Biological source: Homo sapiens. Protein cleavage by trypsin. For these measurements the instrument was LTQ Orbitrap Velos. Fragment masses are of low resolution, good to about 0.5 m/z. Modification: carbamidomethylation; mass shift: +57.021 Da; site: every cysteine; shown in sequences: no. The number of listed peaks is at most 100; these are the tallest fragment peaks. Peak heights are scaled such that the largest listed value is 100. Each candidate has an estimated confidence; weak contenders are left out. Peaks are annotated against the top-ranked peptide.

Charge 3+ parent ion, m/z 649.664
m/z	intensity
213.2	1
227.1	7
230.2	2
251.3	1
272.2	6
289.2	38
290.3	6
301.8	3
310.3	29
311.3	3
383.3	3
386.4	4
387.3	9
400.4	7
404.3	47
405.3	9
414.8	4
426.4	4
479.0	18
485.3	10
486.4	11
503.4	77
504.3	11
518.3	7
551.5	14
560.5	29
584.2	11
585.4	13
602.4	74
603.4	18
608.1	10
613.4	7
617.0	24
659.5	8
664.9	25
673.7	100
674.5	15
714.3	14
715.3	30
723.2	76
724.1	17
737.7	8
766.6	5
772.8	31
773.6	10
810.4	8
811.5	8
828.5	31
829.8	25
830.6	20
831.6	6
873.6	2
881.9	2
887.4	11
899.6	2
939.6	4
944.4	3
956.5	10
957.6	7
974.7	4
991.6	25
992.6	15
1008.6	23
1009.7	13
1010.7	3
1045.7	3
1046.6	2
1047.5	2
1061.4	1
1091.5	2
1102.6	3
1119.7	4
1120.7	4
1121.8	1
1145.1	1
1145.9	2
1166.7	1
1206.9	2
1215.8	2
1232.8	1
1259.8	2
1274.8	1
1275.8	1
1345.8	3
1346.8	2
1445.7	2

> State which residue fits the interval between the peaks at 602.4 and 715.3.
The residue matching the gap of 112.9 is leucine or isoleucine (L/I), residue mass 113.1.

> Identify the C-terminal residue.
K (lysine).

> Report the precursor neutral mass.
That works out to 1945.970 Da: (m/z − 1.00728) × 3.

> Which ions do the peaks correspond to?
| m/z | ion |
|---|---|
| 673.7 | y11++ |
| 602.4 | b5 |
| 828.5 | b7 |
| 715.3 | b6 |
| 560.5 | y9++ |
| 617.0 | y10++ |
| 603.4 | b5 isotope |
| 551.5 | y9-H2O++ |
| 585.4 | b5-NH3 |
| 584.2 | b5-H2O |
| 608.1 | y10-H2O++ or b10++ |
| 810.4 | b7-H2O |
| 766.6 | b13++ |
| 1119.7 | y9 |
| 939.6 | b8-H2O |
| 414.8 | b7++ |
| 1102.6 | y9-NH3 |
| 1345.8 | y11 |
| 301.8 | b5++ |
| 1346.8 | y11 isotope |

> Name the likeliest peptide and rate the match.
GVECRLLEEENAMLRK
P(correct): 0.99
Alternatives: none in contention

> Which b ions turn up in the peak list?
b5, b6, b7 and b13.

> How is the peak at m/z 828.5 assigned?
The peak at m/z 828.5 comes from b7, that is, the first 7 residues (GVECRLL), charge 1+.

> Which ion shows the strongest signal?
Peak m/z 673.7 -> y11++: the last 11 residues (LLEEENAMLRK), charge 2+.